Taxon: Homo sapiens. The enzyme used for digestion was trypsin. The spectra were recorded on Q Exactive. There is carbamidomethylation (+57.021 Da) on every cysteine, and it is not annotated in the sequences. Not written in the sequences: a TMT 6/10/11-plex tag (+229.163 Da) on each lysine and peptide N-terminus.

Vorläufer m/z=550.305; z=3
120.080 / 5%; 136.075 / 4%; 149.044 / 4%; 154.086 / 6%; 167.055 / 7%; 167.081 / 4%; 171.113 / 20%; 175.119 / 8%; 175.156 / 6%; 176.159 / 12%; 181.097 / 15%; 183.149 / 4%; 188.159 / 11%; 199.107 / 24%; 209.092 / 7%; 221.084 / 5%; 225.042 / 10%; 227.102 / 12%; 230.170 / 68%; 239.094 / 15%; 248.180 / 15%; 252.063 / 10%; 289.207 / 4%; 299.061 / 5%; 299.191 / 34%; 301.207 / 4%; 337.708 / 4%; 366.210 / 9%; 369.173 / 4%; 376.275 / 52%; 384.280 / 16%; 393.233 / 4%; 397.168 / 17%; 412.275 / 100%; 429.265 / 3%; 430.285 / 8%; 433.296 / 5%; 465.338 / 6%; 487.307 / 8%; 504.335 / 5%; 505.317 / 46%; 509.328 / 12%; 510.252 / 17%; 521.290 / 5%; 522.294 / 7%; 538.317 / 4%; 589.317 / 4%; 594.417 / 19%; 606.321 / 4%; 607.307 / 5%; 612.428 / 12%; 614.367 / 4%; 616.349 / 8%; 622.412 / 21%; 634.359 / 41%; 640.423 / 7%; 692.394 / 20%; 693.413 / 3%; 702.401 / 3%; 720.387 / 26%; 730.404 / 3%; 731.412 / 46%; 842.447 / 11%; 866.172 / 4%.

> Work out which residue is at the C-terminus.
The residue is lysine (K).

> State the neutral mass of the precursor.
Taking the proton mass 1.00728 off the m/z and then multiplying by 3 gives 1647.893 Da.

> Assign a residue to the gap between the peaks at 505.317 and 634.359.
Gap: 129.042 | Match: glutamate (E) | Residue mass: 129.043

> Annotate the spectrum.
y1 +K 376.28
y2 +E 505.32
y3 +E 634.36
y4 +P 731.41
y4^2 366.21
b1 +S[+79.9663] 397.17
b2 +L 510.25
b3 +P 607.31
b4 +L 720.39
y2-18 487.31
y3-18 616.35
b2-98 412.28
b3-98 509.33
b4-98 622.41
a1 369.17
a4 692.39
internal-PT-28 171.11
internal-PT-18 181.10
internal-PT 199.11
internal-PE-18 209.09
internal-PE 227.10
intact tag 230.17

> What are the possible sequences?
S[+79.9663]LPLPTPEEK
ID confidence: 99%